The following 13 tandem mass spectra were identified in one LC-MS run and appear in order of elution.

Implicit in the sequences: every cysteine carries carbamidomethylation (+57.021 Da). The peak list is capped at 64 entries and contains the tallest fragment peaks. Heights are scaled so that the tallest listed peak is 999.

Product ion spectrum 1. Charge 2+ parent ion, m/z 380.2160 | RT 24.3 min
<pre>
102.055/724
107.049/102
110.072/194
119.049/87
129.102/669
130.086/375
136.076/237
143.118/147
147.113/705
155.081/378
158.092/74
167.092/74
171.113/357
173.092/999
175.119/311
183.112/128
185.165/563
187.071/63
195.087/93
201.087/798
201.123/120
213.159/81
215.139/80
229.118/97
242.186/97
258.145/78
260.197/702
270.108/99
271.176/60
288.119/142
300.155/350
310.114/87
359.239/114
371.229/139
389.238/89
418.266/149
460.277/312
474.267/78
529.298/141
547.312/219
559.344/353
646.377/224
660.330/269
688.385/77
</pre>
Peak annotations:
| m/z | ion |
|---|---|
| 102.055 | imm E |
| 129.102 | y1-H2O |
| 130.086 | y1-NH3 |
| 143.118 | internal VA-CO |
| 147.113 | y1 |
| 171.113 | internal VA |
| 173.092 | a2 |
| 201.087 | b2 |
| 201.123 | internal EV-CO |
| 229.118 | internal EV |
| 242.186 | y2-H2O |
| 260.197 | y2 |
| 300.155 | b3 |
| 371.229 | y3-H2O |
| 389.238 | y3 |
| 460.277 | y4 |
| 559.344 | y5 |
| 688.385 | y6 |
Sequences that fit: {"AEVAELK": "99%"}
PTMs: none
Chemical formula: C33H58N8O12
Calculated mass: 758.4174 Da
Neutral mass: 758.417 Da
Order not fixed by the main ion series: none

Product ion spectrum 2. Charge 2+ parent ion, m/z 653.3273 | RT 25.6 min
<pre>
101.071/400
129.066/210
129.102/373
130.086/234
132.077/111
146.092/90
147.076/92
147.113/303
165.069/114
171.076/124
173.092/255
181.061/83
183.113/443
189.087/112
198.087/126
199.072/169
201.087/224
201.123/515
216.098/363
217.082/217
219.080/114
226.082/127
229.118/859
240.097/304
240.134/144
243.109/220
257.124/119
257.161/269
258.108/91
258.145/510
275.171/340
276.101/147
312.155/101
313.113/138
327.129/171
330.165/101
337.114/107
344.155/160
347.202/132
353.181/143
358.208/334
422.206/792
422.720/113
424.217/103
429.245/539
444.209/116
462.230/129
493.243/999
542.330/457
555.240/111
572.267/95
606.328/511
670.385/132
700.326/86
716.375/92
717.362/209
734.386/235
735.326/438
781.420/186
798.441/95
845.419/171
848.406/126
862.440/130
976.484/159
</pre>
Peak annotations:
| m/z | ion |
|---|---|
| 101.071 | imm Q |
| 129.102 | y1-H2O |
| 130.086 | y1-NH3 |
| 147.113 | y1 |
| 189.087 | internal DT-CO |
| 198.087 | internal TN-H2O |
| 199.072 | internal DT-H2O |
| 201.123 | a2 |
| 216.098 | internal TN |
| 217.082 | internal DT |
| 219.080 | internal AM(+15.99) |
| 229.118 | b2 |
| 243.109 | internal NQ |
| 257.124 | internal QQ |
| 257.161 | y2-H2O |
| 258.145 | y2-NH3 |
| 275.171 | y2 |
| 276.101 | internal M(+15.99)Q |
| 312.155 | b3-H2O |
| 330.165 | b3 |
| 344.155 | internal TNQ |
| 358.208 | y3-CH4SO |
| 422.206 | y3 |
| 429.245 | y4-CH4SO |
| 444.209 | b4 |
| 493.243 | y4 |
| 542.330 | y5-CH4SO |
| 555.240 | b5-NH3 |
| 572.267 | b5 |
| 606.328 | y5 |
| 670.385 | y6-CH4SO |
| 700.326 | b6 |
| 717.362 | y6-NH3 |
| 734.386 | y6 |
| 798.441 | y7-CH4SO |
| 845.419 | y7-NH3 |
| 862.440 | y7 |
| 976.484 | y8 |
Sequences that fit: {"LDTNQQLAM(+15.99)QK": "99%"}
PTMs: oxidation on M9
Chemical formula: C53H92N16O20S
Calculated mass: 1304.6395 Da
Neutral mass: 1304.640 Da
Order not fixed by the main ion series: L1-D2

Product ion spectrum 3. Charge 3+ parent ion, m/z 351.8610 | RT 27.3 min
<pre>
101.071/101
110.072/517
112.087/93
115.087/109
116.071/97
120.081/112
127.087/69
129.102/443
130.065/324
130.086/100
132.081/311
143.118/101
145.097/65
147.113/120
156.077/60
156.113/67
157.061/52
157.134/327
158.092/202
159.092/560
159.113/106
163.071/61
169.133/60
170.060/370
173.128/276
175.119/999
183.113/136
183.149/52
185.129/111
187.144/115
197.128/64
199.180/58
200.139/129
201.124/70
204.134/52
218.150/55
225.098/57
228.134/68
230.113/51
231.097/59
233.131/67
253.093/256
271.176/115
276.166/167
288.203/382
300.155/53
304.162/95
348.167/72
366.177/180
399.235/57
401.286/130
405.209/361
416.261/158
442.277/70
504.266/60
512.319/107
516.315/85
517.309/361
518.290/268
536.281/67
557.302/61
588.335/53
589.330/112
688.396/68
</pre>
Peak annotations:
| m/z | ion |
|---|---|
| 110.072 | imm H |
| 112.087 | imm R-NH3 |
| 158.092 | y1-NH3 |
| 175.119 | y1 |
| 201.124 | a2 |
| 304.162 | y2 |
| 348.167 | b3-H2O |
| 366.177 | b3 |
| 405.209 | y3 |
| 518.290 | y4 |
| 536.281 | b5 |
| 589.330 | y5 |
| 688.396 | y6 |
Sequences that fit: {"LDHVAITER": "99%"}
PTMs: none
Chemical formula: C45H76N14O15
Calculated mass: 1052.5615 Da
Neutral mass: 1052.561 Da
Order not fixed by the main ion series: L1-H3

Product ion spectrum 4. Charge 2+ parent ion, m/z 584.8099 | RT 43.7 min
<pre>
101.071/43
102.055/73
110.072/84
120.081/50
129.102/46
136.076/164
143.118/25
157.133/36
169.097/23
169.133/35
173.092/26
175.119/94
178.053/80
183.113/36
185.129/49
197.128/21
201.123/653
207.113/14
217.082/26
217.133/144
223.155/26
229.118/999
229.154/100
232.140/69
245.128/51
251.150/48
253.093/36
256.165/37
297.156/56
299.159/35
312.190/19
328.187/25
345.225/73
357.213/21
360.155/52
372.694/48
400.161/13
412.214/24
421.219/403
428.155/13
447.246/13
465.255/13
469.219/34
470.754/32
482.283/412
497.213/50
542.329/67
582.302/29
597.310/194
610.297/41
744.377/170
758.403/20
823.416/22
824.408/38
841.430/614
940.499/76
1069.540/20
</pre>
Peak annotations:
| m/z | ion |
|---|---|
| 102.055 | imm E |
| 110.072 | imm H |
| 120.081 | imm F |
| 169.133 | internal VP-CO |
| 175.119 | y1 |
| 197.128 | internal VP |
| 201.123 | a2 |
| 217.133 | internal PF-CO |
| 223.155 | internal HL-CO |
| 229.118 | b2 |
| 232.140 | y2 |
| 245.128 | internal PF |
| 251.150 | internal HL |
| 253.093 | internal DH |
| 299.159 | y5++ |
| 328.187 | b3 |
| 345.225 | y3 |
| 360.155 | internal PFD |
| 372.694 | y6++ |
| 400.161 | internal FDH |
| 412.214 | y7-H2O++ |
| 421.219 | y7++ |
| 465.255 | y4-NH3 |
| 470.754 | y8++ |
| 482.283 | y4 |
| 497.213 | internal PFDH |
| 597.310 | y5 |
| 610.297 | internal PFDHL |
| 744.377 | y6 |
| 823.416 | y7-H2O |
| 841.430 | y7 |
| 940.499 | y8 |
| 1069.540 | y9 |
Sequences that fit: {"VEVPFDHLGR": "99%"}
PTMs: none
Chemical formula: C53H81N15O15
Calculated mass: 1167.6037 Da
Neutral mass: 1167.605 Da
Order not fixed by the main ion series: none

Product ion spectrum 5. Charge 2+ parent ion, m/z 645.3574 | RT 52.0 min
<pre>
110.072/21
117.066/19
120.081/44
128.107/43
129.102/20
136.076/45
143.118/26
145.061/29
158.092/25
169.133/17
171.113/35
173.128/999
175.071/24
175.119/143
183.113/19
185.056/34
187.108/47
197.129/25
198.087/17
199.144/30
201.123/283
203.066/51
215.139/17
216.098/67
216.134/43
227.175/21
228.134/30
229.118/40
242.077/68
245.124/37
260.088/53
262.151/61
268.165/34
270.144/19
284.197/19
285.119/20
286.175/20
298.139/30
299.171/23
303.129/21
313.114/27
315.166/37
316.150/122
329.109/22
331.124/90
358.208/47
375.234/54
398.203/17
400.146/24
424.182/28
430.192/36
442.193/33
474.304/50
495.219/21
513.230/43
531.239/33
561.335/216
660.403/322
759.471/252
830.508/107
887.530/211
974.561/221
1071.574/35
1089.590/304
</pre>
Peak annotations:
| m/z | ion |
|---|---|
| 117.066 | internal SG-CO |
| 143.118 | internal AV-CO |
| 145.061 | internal SG |
| 158.092 | y1-NH3 |
| 171.113 | internal AV |
| 173.128 | a2 |
| 175.071 | internal DS-CO |
| 175.119 | y1 |
| 183.113 | b2-H2O |
| 185.056 | internal DS-H2O |
| 187.108 | internal VS |
| 198.087 | internal SGA-H2O |
| 199.144 | internal VV |
| 201.123 | b2 |
| 203.066 | internal DS |
| 216.098 | internal SGA |
| 228.134 | internal GAV |
| 229.118 | internal LD |
| 242.077 | internal DSG-H2O |
| 245.124 | y2-NH3 |
| 260.088 | internal DSG |
| 262.151 | y2 |
| 268.165 | internal VVS-H2O |
| 286.175 | internal VVS |
| 298.139 | b3-H2O |
| 315.166 | internal SGAV |
| 316.150 | b3 |
| 331.124 | internal DSGA |
| 358.208 | y3-NH3 |
| 375.234 | y3 |
| 442.193 | b5-H2O |
| 474.304 | y4 |
| 513.230 | b6-H2O |
| 531.239 | b6 |
| 561.335 | y5 |
| 660.403 | y6 |
| 759.471 | y7 |
| 830.508 | y8 |
| 887.530 | y9 |
| 974.561 | y10 |
| 1071.574 | y11-H2O |
| 1089.590 | y11 |
Sequences that fit: {"SLDSGAVVSVLSR": "99%"}
PTMs: none
Chemical formula: C54H96N16O20
Calculated mass: 1288.6987 Da
Neutral mass: 1288.700 Da
Order not fixed by the main ion series: S1-L2

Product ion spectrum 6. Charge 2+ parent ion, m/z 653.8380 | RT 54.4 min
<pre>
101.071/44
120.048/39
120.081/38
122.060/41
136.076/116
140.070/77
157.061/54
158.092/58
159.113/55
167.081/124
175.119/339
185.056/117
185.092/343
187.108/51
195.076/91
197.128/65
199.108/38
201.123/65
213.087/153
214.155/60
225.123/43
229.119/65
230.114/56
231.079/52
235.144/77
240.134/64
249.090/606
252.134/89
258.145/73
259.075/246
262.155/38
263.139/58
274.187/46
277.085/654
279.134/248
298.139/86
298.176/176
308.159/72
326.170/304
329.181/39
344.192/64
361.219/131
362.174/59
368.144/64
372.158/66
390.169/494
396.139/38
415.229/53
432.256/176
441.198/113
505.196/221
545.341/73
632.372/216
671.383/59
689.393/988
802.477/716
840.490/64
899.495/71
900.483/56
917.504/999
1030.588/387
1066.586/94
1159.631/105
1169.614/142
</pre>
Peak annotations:
| m/z | ion |
|---|---|
| 120.048 | a1 |
| 158.092 | y1-NH3 |
| 159.113 | internal SV-CO |
| 175.119 | y1 |
| 187.108 | internal SV |
| 201.123 | internal SL |
| 213.087 | b2-CH4SO |
| 229.119 | internal ID |
| 240.134 | internal LGS-H2O |
| 249.090 | a2 |
| 258.145 | internal LGS |
| 259.075 | b2-H2O |
| 274.187 | y2 |
| 277.085 | b2 |
| 326.170 | b3-CH4SO |
| 329.181 | internal GSLA |
| 344.192 | y3-NH3 |
| 361.219 | y3 |
| 362.174 | a3 |
| 372.158 | b3-H2O |
| 390.169 | b3 |
| 415.229 | y4-NH3 |
| 432.256 | y4 |
| 441.198 | b4-CH4SO |
| 505.196 | b4 |
| 545.341 | y5 |
| 632.372 | y6 |
| 671.383 | y7-H2O |
| 689.393 | y7 |
| 802.477 | y8 |
| 899.495 | y9-H2O |
| 900.483 | y9-NH3 |
| 917.504 | y9 |
| 1030.588 | y10 |
| 1159.631 | y11 |
Sequences that fit: {"M(+15.99)EIDLGSLASVR": "99%"}
PTMs: oxidation on M1
Chemical formula: C54H95N15O20S
Calculated mass: 1305.6599 Da
Neutral mass: 1305.661 Da
Order not fixed by the main ion series: none

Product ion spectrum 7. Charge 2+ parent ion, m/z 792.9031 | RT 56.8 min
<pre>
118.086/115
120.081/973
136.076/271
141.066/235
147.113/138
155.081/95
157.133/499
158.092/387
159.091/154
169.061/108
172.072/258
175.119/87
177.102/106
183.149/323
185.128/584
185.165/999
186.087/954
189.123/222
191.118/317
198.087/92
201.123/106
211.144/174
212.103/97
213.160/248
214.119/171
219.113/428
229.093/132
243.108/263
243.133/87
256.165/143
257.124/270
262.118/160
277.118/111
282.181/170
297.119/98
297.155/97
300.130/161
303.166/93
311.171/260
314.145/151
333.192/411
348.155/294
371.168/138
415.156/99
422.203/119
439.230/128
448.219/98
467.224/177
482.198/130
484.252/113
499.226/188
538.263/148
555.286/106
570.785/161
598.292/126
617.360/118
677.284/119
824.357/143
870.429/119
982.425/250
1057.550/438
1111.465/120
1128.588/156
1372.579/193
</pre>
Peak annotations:
| m/z | ion |
|---|---|
| 118.086 | y1 |
| 157.133 | a2 |
| 185.128 | b2 |
| 189.123 | y2 |
| 256.165 | b3 |
| 303.166 | y3 |
| 467.224 | b5-NH3 |
| 484.252 | b5 |
| 538.263 | b6-NH3 |
| 555.286 | b6 |
| 870.429 | b9 |
Sequences that fit: {"ALANNADSLVNGAANAV": "99%"}
PTMs: none
Chemical formula: C65H109N21O25
Calculated mass: 1583.7903 Da
Neutral mass: 1583.792 Da
Order not fixed by the main ion series: A1-L2, D7-L9, V10-A14

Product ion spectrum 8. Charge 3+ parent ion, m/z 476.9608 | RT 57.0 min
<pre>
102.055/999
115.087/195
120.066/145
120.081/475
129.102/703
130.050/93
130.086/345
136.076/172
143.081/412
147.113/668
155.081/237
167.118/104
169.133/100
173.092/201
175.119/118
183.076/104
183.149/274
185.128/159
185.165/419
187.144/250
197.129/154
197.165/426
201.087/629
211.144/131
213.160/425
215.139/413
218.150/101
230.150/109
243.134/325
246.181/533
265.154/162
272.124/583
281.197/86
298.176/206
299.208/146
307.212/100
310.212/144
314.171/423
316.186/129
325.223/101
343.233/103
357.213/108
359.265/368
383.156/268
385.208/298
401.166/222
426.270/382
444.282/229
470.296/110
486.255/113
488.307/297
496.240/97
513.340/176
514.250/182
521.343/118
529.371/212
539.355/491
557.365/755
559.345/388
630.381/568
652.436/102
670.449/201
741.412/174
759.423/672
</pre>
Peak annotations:
| m/z | ion |
|---|---|
| 102.055 | imm E |
| 129.102 | y1-H2O |
| 130.086 | y1-NH3 |
| 147.113 | y1 |
| 230.150 | b2 |
| 246.181 | y2 |
| 272.124 | internal EAA |
| 298.176 | internal TLT-H2O |
| 314.171 | internal LEA |
| 316.186 | internal TLT |
| 325.223 | b3-H2O |
| 343.233 | b3 |
| 359.265 | y3 |
| 385.208 | internal LEAA |
| 401.166 | internal EAAE |
| 426.270 | b4-H2O |
| 444.282 | b4 |
| 470.296 | y4-H2O |
| 488.307 | y4 |
| 529.371 | a5 |
| 539.355 | b5-H2O |
| 557.365 | b5 |
| 559.345 | y5 |
| 630.381 | y6 |
| 652.436 | b6-H2O |
| 670.449 | b6 |
| 741.412 | y7-H2O |
| 759.423 | y7 |
Sequences that fit: {"KTLTLLEAAELVK": "99%"}
PTMs: none
Chemical formula: C65H117N15O20
Calculated mass: 1427.8599 Da
Neutral mass: 1427.861 Da
Order not fixed by the main ion series: K1-T2

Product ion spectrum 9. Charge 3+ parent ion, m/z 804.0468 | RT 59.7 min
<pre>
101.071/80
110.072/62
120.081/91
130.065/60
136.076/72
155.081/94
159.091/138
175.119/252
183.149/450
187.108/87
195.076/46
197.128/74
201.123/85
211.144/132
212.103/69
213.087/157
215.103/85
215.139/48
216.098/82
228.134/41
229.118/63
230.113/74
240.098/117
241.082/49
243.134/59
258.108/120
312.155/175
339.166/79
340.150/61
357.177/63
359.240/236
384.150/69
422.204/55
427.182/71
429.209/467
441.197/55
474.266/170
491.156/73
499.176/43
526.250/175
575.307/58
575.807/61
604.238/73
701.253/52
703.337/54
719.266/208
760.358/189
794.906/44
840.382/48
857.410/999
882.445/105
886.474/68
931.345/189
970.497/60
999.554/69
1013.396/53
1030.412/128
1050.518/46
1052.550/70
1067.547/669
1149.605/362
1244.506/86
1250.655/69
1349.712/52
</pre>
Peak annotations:
| m/z | ion |
|---|---|
| 155.081 | internal PG |
| 175.119 | y1 |
| 183.149 | internal PI-CO |
| 187.108 | internal DV-CO |
| 197.128 | internal VP |
| 201.123 | a2 |
| 211.144 | internal PI |
| 213.087 | internal DP |
| 215.103 | internal DV |
| 216.098 | internal TN |
| 229.118 | b2 |
| 312.155 | b3-H2O |
| 359.240 | y3 |
| 384.150 | internal PGND |
| 427.182 | b4-NH3 |
| 429.209 | y8++ |
| 474.266 | y4 |
| 491.156 | internal DTNC |
| 499.176 | internal PGNDD |
| 526.250 | internal PDVVD |
| 604.238 | b5 |
| 701.253 | b6-H2O |
| 703.337 | y6 |
| 719.266 | b6 |
| 760.358 | y7 |
| 840.382 | y8-NH3 |
| 857.410 | y8 |
| 931.345 | b8 |
| 970.497 | y9 |
| 1013.396 | b9-NH3 |
| 1030.412 | b9 |
| 1050.518 | y10-NH3 |
| 1067.547 | y10 |
| 1244.506 | b11 |
Sequences that fit: {"LDTNCDPDVVDVPIPGNDDAIR": "99%"}
PTMs: only the fixed ones
Chemical formula: C100H160N28O39S
Calculated mass: 2409.1118 Da
Neutral mass: 2409.119 Da
Order not fixed by the main ion series: L1-D2, T3-C5, P7-D8, V10-D11, N17-D18, A20-I21

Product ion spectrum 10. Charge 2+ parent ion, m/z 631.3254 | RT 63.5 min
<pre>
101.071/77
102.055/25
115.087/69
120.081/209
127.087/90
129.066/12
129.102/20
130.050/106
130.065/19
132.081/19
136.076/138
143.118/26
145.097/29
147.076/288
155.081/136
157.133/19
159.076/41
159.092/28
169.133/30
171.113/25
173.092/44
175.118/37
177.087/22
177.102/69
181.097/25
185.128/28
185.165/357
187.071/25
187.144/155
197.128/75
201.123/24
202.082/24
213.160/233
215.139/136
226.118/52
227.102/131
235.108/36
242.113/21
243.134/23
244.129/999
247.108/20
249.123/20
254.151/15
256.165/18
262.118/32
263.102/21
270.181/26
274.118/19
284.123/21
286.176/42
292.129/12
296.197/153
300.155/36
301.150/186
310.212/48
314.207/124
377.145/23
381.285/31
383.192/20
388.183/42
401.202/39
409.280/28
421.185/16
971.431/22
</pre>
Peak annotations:
| m/z | ion |
|---|---|
| 101.071 | imm Q |
| 120.081 | imm F |
| 127.087 | internal GP-CO |
| 129.066 | y1-H2O |
| 130.050 | y1-NH3 |
| 147.076 | y1 |
| 155.081 | internal GP |
| 157.133 | internal LA-CO |
| 159.076 | internal AD-CO |
| 185.128 | internal LA |
| 185.165 | a2 |
| 187.071 | internal AD |
| 187.144 | internal LT-CO |
| 197.128 | internal LT-H2O |
| 202.082 | internal NS |
| 213.160 | b2 |
| 215.139 | internal LT |
| 226.118 | y2-H2O |
| 227.102 | y2-NH3 |
| 235.108 | internal DF-CO |
| 242.113 | internal SGP |
| 244.129 | y2 |
| 262.118 | internal FN |
| 263.102 | internal DF |
| 284.123 | y3-NH3 |
| 286.176 | internal TLA |
| 296.197 | b3-H2O |
| 300.155 | internal LAD |
| 301.150 | y3 |
| 314.207 | b3 |
| 377.145 | internal DFN |
| 388.183 | y4 |
| 401.202 | internal TLAD |
| 409.280 | b4-H2O |
Sequences that fit: {"VLTLADFNSGPQ": "99%"}
PTMs: none
Chemical formula: C56H88N14O19
Calculated mass: 1260.6350 Da
Neutral mass: 1260.636 Da
Order not fixed by the main ion series: V1-L2, L4-N8

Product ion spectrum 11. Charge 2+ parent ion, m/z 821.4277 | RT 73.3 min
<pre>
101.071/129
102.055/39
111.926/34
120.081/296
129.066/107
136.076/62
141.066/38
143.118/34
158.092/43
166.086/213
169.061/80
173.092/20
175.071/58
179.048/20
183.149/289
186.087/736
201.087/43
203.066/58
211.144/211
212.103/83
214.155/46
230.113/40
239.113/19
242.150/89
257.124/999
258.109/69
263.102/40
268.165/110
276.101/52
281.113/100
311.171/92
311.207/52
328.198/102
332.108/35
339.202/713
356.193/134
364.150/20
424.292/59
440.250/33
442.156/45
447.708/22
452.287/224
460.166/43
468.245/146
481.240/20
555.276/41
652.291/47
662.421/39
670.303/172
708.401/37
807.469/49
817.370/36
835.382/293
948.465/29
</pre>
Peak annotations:
| m/z | ion |
|---|---|
| 101.071 | imm Q |
| 102.055 | imm E |
| 120.081 | imm F |
| 129.066 | internal GA |
| 158.092 | a2 |
| 166.086 | y1 |
| 169.061 | b2-NH3 |
| 173.092 | internal AE-CO |
| 175.071 | internal SD-CO |
| 183.149 | internal PI-CO |
| 186.087 | b2 |
| 201.087 | internal AE |
| 203.066 | internal SD |
| 211.144 | internal PI |
| 214.155 | internal IQ-CO |
| 239.113 | b3-H2O |
| 242.150 | internal IQ |
| 257.124 | b3 |
| 258.109 | internal GAE |
| 263.102 | y2-H2O |
| 268.165 | internal AVP |
| 281.113 | y2 |
| 328.198 | a4 |
| 332.108 | internal ESD |
| 339.202 | internal PIQ |
| 356.193 | b4 |
| 452.287 | internal PIQI |
| 468.245 | internal PIGAE |
| 555.276 | internal PIGAES |
| 662.421 | internal PIQIPI |
| 807.469 | b8 |
| 817.370 | y8-H2O |
| 835.382 | y8 |
| 948.465 | y9 |
Sequences that fit: {"ANAVPIQIPIGAESDF": "90%"}
PTMs: none
Chemical formula: C74H116N18O24
Calculated mass: 1640.8410 Da
Neutral mass: 1640.841 Da
Order not fixed by the main ion series: A1-N2, P5-Q7, P9-S14

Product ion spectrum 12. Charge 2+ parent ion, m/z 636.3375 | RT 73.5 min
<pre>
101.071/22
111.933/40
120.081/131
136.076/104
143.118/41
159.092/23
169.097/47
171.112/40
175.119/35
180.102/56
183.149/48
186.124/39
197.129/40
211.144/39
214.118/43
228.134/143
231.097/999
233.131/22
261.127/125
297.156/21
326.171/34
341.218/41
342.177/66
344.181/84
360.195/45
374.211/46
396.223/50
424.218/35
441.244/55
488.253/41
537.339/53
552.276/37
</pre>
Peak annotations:
| m/z | ion |
|---|---|
| 143.118 | internal GL-CO |
| 171.112 | internal GL |
| 183.149 | internal LP-CO |
| 186.124 | internal NV-CO |
| 211.144 | internal LP |
| 214.118 | internal NV |
| 228.134 | b3 |
| 231.097 | y2 |
| 233.131 | internal LM(+15.99)-CO |
| 261.127 | internal LM(+15.99) |
| 326.171 | y3-H2O |
| 341.218 | internal GAVL |
| 342.177 | b4 |
| 344.181 | y3 |
| 360.195 | internal VLM(+15.99) |
| 374.211 | internal LM(+15.99)L |
| 424.218 | b5-NH3 |
| 441.244 | b5 |
| 552.276 | b7-NH3 |
Sequences that fit: {"GGLNVGAVLM(+15.99)LPD": "85%"}
PTMs: oxidation on M10
Chemical formula: C55H94N14O18S
Calculated mass: 1270.6591 Da
Neutral mass: 1270.660 Da
Order not fixed by the main ion series: G1-L3, G6-M10, P12-D13

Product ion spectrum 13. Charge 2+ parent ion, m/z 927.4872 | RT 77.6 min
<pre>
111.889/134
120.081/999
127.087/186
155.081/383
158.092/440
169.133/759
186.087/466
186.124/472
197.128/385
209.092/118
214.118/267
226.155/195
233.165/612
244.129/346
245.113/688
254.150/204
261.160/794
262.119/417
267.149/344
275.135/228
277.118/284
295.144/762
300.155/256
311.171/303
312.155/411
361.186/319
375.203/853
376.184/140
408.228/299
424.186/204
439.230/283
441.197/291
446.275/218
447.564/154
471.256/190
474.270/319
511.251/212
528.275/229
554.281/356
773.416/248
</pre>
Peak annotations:
| m/z | ion |
|---|---|
| 120.081 | imm F |
| 233.165 | a2 |
| 254.150 | internal GPV |
| 261.160 | b2 |
| 275.135 | y3 |
| 300.155 | internal LGE |
| 311.171 | internal PVN |
| 312.155 | internal PVD |
| 361.186 | internal FNV |
| 375.203 | b3 |
| 441.197 | internal EPVD |
| 446.275 | a4 |
| 471.256 | y5 |
| 474.270 | b4 |
| 511.251 | y6-NH3 |
| 528.275 | y6 |
| 554.281 | internal PVDEL |
| 773.416 | b7 |
Sequences that fit: {"IFNVLGEPVDELGPVNAA": "90%"}
PTMs: none
Chemical formula: C84H132N20O27
Calculated mass: 1852.9571 Da
Neutral mass: 1852.960 Da
Order not fixed by the main ion series: I1-F2, L5-E7, P8-L12, P14-V15, N16-A18

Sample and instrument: Organism(s): Synechococcus elongatus PCC 7942 = FACHB-805. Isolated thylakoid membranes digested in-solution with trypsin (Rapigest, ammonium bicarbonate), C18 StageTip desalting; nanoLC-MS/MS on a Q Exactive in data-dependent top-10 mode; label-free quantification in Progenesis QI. The sample: strain: PCC 7942; material: isolated thylakoid membranes; genotype: wild type; medium: BG11; treatment: growth light (40 µmol photons m-2 s-1); time: 14 days. Peptides were generated by digestion with trypsin. Data were collected on Q Exactive.